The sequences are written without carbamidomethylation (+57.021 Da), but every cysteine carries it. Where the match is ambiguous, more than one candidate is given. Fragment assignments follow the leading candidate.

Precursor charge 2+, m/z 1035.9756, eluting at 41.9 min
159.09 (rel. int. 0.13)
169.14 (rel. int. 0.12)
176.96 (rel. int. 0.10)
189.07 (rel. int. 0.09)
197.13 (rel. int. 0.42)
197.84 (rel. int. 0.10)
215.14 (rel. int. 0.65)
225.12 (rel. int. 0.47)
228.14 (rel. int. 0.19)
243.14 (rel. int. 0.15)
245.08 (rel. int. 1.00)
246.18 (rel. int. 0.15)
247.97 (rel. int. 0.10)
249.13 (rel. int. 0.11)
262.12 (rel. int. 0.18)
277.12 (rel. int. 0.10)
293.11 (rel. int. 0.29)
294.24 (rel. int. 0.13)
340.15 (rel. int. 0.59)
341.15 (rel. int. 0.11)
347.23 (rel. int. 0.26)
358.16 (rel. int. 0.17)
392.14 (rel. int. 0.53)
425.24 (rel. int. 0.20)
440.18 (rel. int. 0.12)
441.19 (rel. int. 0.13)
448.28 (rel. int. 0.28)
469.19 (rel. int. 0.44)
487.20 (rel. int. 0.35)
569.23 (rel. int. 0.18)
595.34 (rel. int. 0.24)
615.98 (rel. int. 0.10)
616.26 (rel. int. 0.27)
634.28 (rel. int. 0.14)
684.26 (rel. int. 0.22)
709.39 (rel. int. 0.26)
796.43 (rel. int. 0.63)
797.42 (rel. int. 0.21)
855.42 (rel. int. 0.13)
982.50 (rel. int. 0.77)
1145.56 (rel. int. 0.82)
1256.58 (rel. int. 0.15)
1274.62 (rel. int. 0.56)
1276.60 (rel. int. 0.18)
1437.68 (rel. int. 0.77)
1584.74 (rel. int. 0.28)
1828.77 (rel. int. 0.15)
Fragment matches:
- y2, 246.18
- y3, 347.23
- y4, 448.28
- y5, 595.34
- y6, 709.39
- y7, 796.43
- y8, 982.50
- y9, 1145.56
- y10, 1274.62
- y11, 1437.68
- y12, 1584.74
- b2, 243.14
- b3, 358.16
- b4, 487.20
- b5, 634.28
- y10-H2O, 1256.58
- b2-H2O, 225.12
- b3-H2O, 340.15
- b4-H2O, 469.19
- b5-H2O, 616.26
- a2, 215.14
- internal DE, 245.08
- internal FT, 249.13
- internal NF, 262.12
- internal EF, 277.12
- internal YE, 293.11
- internal EFY, 440.18
- imm W, 159.09
Top hit: EIDEFYEYWSNFTTVK 99%
Modified residues: none | Chemical formula: C98H131N19O31 | Precursor error: +5.2 ppm | Order taken from the database: E1-I2, V15-K16

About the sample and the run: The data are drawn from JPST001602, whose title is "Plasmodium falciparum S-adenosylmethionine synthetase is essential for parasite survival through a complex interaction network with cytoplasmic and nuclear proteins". The sample: organism: Plasmodium falciparum; strain: NF54; extract: streptavidin pull-down of biotinylated proteins; method: nanoLC-MS/MS Orbitrap Exploris 480 DDA positive mode. Protein cleavage by trypsin. The method of fragmentation was HCD.